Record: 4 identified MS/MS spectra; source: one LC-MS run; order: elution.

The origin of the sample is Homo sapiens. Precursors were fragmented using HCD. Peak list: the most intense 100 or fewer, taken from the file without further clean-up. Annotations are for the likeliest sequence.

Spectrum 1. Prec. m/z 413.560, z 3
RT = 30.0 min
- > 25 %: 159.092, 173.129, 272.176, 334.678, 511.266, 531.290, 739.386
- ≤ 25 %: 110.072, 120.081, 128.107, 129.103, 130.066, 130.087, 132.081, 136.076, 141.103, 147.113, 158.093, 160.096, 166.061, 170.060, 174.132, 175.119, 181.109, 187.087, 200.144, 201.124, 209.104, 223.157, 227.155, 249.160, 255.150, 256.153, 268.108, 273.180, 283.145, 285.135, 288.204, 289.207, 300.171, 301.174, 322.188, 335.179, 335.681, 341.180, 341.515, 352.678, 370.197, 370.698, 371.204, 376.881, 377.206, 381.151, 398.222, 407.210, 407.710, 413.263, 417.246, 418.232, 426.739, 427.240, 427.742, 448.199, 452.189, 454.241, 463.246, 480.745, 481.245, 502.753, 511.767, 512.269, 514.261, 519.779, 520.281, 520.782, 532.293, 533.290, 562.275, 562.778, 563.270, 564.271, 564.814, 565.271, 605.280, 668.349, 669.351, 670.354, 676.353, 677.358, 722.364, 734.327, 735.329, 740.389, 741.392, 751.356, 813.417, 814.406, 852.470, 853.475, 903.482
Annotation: 175.12 [y1] | 288.20 [y2] | 417.25 [y3] | 531.29 [y4] | 668.35 [y5] | 334.68 [y5++] | 739.39 [y6] | 370.20 [y6++] | 852.47 [y7] | 426.74 [y7++] | 519.78 [y8++] | 201.12 [b2] | 158.09 [y1-NH3] | 514.26 [y4-NH3] | 722.36 [y6-NH3] | 511.27 [y8-NH3++] | 173.13 [a2] | 181.11 [int AH-CO] | 209.10 [int AH] | 272.18 [int LW-CO] | 300.17 [int LW] | 322.19 [int LAH] | 381.15 [int HNE] | 452.19 [int AHNE] | 110.07 [immonium H] | 159.09 [immonium W] | 160.10 [immonium W isotope] | 174.13 [a2 isotope] | 273.18 [int LW-CO isotope] | 289.21 [y2 isotope] | 301.17 [int LW isotope] | 335.18 [y5++ isotope] | 335.68 [y5++ 2nd isotope] | 370.70 [y6++ isotope] | 427.24 [y7++ isotope] | 427.74 [y7++ 2nd isotope] | 511.77 [y8-NH3++ isotope] | 512.27 [y8-NH3++ 2nd isotope] | 520.28 [y8++ isotope] | 520.78 [y8++ 2nd isotope] | 532.29 [y4 isotope] | 669.35 [y5 isotope] | 670.35 [y5 2nd isotope] | 740.39 [y6 isotope] | 741.39 [y6 2nd isotope] | 853.48 [y7 isotope]
Candidates, best first: {"SLWLAHNEIR": "very strong"}
Molecular formula: C56H87N17O15
Bonds covered: 8 of 9
Species: Homo sapiens
Neutral mass: 1237.658 Da
Residues whose order the peaks leave open: S1-L2

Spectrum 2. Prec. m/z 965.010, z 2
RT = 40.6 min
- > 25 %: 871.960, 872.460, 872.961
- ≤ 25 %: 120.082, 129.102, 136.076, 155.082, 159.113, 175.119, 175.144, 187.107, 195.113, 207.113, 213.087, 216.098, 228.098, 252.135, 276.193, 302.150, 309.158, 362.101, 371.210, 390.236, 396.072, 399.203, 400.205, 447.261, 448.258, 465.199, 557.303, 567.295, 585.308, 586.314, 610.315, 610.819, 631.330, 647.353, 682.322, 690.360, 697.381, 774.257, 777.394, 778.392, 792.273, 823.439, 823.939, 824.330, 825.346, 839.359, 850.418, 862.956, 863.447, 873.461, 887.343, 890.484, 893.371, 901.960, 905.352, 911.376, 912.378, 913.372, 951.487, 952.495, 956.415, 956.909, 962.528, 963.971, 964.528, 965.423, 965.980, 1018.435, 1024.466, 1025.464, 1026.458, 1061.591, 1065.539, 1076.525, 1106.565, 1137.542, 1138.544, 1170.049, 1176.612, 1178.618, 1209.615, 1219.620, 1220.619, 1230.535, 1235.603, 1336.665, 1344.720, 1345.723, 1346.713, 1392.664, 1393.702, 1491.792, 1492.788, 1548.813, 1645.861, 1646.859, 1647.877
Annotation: 175.12 [y1] | 647.35 [y6] | 962.53 [y9] | 1061.59 [y10] | 1176.61 [y11] | 1344.72 [y13] | 1491.79 [y14] | 1548.81 [y15] | 1645.86 [y16] | 823.44 [y16++] | 871.96 [y17++] | 187.11 [b2] | 585.31 [b6] | 862.96 [y17-H2O++] | 863.45 [y17-NH3++] | 567.30 [b6-H2O] | 850.42 [b9-H2O] | 159.11 [a2] | 155.08 [int PG] | 195.11 [int PP] | 252.14 [int PPG] | 302.15 [int PGF] | 399.20 [int PPGF] | 120.08 [immonium F] | 400.21 [int PPGF isotope] | 586.31 [b6 isotope] | 823.94 [y16++ isotope] | 872.46 [y17++ isotope] | 872.96 [y17++ 2nd isotope] | 873.46 [y17++ 3rd isotope] | 1345.72 [y13 isotope] | 1492.79 [y14 isotope] | 1646.86 [y16 isotope]
Candidates, best first: {"SVPPGFPAN[Deamidated]VTTLSLSANR": "strong"}
Molecular formula: C85H137N23O28
Bonds covered: 10 of 18
Species: Homo sapiens
Neutral mass: 1928.005 Da
Residues whose order the peaks leave open: S1-V2, P7-A8, T11-L13, S14-N18

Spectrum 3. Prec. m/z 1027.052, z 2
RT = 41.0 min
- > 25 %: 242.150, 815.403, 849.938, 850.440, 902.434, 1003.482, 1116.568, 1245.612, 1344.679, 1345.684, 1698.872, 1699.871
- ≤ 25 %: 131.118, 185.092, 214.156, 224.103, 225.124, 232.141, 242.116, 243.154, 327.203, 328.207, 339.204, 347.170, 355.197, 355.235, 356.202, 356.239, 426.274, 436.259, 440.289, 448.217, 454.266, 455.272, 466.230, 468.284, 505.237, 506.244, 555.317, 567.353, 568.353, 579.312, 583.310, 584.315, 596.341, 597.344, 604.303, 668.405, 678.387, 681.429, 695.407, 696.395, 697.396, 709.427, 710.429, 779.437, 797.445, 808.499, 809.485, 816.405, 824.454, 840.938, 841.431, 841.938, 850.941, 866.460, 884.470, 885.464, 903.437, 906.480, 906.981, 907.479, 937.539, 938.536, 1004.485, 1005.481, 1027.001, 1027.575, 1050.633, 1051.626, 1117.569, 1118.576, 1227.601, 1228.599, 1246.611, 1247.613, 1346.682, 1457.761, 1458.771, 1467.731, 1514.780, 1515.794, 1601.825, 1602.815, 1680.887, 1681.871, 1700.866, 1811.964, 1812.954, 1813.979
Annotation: 232.14 [y2] | 347.17 [y3] | 448.22 [y4] | 505.24 [y5] | 604.30 [y6] | 815.40 [y8] | 902.43 [y9] | 1003.48 [y10] | 1116.57 [y11] | 1245.61 [y12] | 1344.68 [y13] | 1457.76 [y14] | 1514.78 [y15] | 1601.83 [y16] | 1698.87 [y17] | 849.94 [y17++] | 1811.96 [y18] | 906.48 [y18++] | 242.15 [b2] | 355.24 [b3] | 596.34 [b6] | 709.43 [b7] | 808.50 [b8] | 937.54 [b9] | 1227.60 [y12-H2O] | 840.94 [y17-H2O++] | 225.12 [b2-NH3] | 579.31 [b6-NH3] | 214.16 [a2] | 681.43 [a7] | 185.09 [int PS] | 224.10 [int PSG-H2O] | 242.12 [int PSG] | 339.20 [int QIP] | 355.20 [int IPSG] | 454.27 [int PSGIV] | 583.31 [int PSGIVE] | 243.15 [b2 isotope] | 356.20 [int IPSG isotope] | 356.24 [b3 isotope] | 455.27 [int PSGIV isotope] | 506.24 [y5 isotope] | 584.32 [int PSGIVE isotope] | 597.34 [b6 isotope] | 710.43 [b7 isotope] | 816.41 [y8 isotope] | 850.44 [y17++ isotope] | 850.94 [y17++ 2nd isotope] | 903.44 [y9 isotope] | 906.98 [y18++ isotope] | 907.48 [y18++ 2nd isotope] | 938.54 [b9 isotope] | 1004.49 [y10 isotope] | 1005.48 [y10 2nd isotope] | 1117.57 [y11 isotope] | 1118.58 [y11 2nd isotope] | 1228.60 [y12-H2O isotope] | 1246.61 [y12 isotope] | 1247.61 [y12 2nd isotope] | 1345.68 [y13 isotope] | 1346.68 [y13 2nd isotope] | 1458.77 [y14 isotope] | 1515.79 [y15 isotope] | 1602.82 [y16 isotope] | 1699.87 [y17 isotope] | 1700.87 [y17 2nd isotope] | 1812.95 [y18 isotope]
Candidates, best first: {"IQIPSGIVEITSPNVGTDGR": "very strong"}
Molecular formula: C88H149N25O31
Bonds covered: 16 of 19
Species: Homo sapiens
Neutral mass: 2052.089 Da
Residues whose order the peaks leave open: I1-Q2, P13-N14, G19-R20

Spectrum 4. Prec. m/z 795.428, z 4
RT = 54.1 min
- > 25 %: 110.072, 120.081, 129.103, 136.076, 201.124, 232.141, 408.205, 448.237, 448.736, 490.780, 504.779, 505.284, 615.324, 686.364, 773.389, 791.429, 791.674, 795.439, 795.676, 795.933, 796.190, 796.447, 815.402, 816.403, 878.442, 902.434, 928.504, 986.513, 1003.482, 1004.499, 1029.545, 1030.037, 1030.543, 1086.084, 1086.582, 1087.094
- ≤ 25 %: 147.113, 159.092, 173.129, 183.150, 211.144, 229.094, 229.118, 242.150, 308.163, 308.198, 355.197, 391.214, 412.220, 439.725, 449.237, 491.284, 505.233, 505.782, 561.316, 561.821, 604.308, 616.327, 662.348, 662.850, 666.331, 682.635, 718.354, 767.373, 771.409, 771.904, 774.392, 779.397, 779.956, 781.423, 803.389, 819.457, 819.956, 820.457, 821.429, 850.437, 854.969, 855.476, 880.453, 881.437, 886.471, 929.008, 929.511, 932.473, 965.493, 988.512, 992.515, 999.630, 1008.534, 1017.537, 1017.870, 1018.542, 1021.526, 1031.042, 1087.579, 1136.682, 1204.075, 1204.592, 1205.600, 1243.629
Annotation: 147.11 [y1] | 999.63 [y9] | 1136.68 [y10] | 819.46 [y14++] | 854.97 [y15++] | 928.50 [y16++] | 1029.55 [y18++] | 1086.08 [y19++] | 988.51 [y26+++] | 1017.54 [y27+++] | 781.42 [b7] | 391.21 [b7++] | 448.24 [b8++] | 1008.53 [b9] | 504.78 [b9++] | 561.32 [b10++] | 662.35 [b12++] | 771.41 [b14++] | 129.10 [y1-H2O] | 878.44 [b8-NH3] | 439.73 [b8-NH3++] | 110.07 [immonium H] | 120.08 [immonium F] | 159.09 [immonium W] | 448.74 [b8++ isotope] | 449.24 [b8++ 2nd isotope] | 505.28 [b9++ isotope] | 505.78 [b9++ 2nd isotope] | 561.82 [b10++ isotope] | 662.85 [b12++ isotope] | 819.96 [y14++ isotope] | 820.46 [y14++ 2nd isotope] | 855.48 [y15++ isotope] | 929.01 [y16++ isotope] | 929.51 [y16++ 2nd isotope] | 1017.87 [y27+++ isotope] | 1086.58 [y19++ isotope]
Candidates, best first: {"KSLDLSHNLISDFAWSDLHNLSALQLLK": "very strong"}
Molecular formula: C144H228N38O43
Bonds covered: 12 of 27
Species: Homo sapiens
Neutral mass: 3177.683 Da
Residues whose order the peaks leave open: L3-H7, S11-D12, W15-L18, N20-L27